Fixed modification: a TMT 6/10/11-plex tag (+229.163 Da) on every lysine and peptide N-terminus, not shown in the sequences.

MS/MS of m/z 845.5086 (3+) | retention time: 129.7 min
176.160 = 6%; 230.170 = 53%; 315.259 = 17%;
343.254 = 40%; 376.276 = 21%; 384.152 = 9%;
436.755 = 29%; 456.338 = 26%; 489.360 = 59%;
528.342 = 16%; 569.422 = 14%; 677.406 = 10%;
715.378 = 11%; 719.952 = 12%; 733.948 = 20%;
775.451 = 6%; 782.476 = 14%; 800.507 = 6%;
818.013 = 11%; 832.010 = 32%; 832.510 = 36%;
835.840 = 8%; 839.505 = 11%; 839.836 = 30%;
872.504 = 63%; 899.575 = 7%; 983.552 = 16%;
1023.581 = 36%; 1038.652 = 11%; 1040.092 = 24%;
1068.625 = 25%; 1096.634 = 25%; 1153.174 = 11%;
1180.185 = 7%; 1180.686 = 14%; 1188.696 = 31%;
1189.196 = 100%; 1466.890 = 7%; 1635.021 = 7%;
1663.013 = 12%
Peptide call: LILSSGVRPNSLPVPGNDLK - 0.99
Modified residues: only the fixed ones | Mass error: +1.7 ppm | Bond coverage: 13 of 19 | Observed mass: 2533.504 Da | Residues the ladder does not order: S4-G6, P9-S11, G16-D18
Annotated peaks:
176.160 = 6% ?; 230.170 = 53% cleaved tag; 315.259 = 17% a1;
343.254 = 40% b1; 376.276 = 21% y1; 384.152 = 9% internal-PGND;
436.755 = 29% y6++; 456.338 = 26% b2; 489.360 = 59% y2;
528.342 = 16% b8++; 569.422 = 14% b3; 677.406 = 10% b11++;
715.378 = 11% ?; 719.952 = 12% ?; 733.948 = 20% b12++;
775.451 = 6% y5; 782.476 = 14% b13++; 800.507 = 6% b6;
818.013 = 11% ?; 832.010 = 32% b14++; 832.510 = 36% b14++ M+1;
835.840 = 8% ?; 839.505 = 11% parent-H2O+++; 839.836 = 30% parent-NH3+++;
872.504 = 63% y6; 899.575 = 7% b7; 983.552 = 16% y17++;
1023.581 = 36% b18++; 1038.652 = 11% b8-NH3; 1040.092 = 24% y18++;
1068.625 = 25% y8; 1096.634 = 25% y19++; 1153.174 = 11% ?;
1180.185 = 7% ?; 1180.686 = 14% ?; 1188.696 = 31% ?;
1189.196 = 100% ?; 1466.890 = 7% b12; 1635.021 = 7% a14;
1663.013 = 12% b14

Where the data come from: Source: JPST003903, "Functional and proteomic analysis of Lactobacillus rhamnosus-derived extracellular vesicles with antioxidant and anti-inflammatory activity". Derived from Lacticaseibacillus rhamnosus. Recorded for this sample: strain: BS-Pro-8 (KCTC 15876BP); material: bacterial vesicles (extracellular vesicles and cell-derived vesicles, pooled); method: TMT 6-plex, nano-LC C18, Orbitrap Exploris 480; tmt channels: extracellular vesicles and cell-derived vesicles. The protease here was trypsin. MS2 fragmentation method: HCD.